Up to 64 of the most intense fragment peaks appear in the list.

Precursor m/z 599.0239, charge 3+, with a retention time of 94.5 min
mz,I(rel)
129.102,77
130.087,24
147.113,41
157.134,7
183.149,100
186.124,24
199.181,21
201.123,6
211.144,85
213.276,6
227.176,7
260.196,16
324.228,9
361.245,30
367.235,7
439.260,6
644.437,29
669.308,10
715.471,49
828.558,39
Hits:
1. LPLIDDDGKLAGLITIK | 45%
2. LPLVDDEGKLAGLITIK | 45%
Different peptides fit this precursor.
Neutral mass: 1794.050 Da
Peak assignments, assuming the first: y1-H2O+ = 129.102, y1-NH3+ = 130.087, y1+ = 147.113, a2+ = 183.149, GK internal = 186.124, LI-CO internal = 199.181, b2+ = 211.144, LI internal = 227.176, y2+ = 260.196, b3+ = 324.228, y3+ = 361.245, y6+ = 644.437, PLIDDD internal = 669.308, y7+ = 715.471, y8+ = 828.558

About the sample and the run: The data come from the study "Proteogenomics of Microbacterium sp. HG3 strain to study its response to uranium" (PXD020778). The sample was obtained from Microbacterium sp. Conditions of this sample: strain: HG3. The protease used was trypsin. The instrument was Q Exactive HF.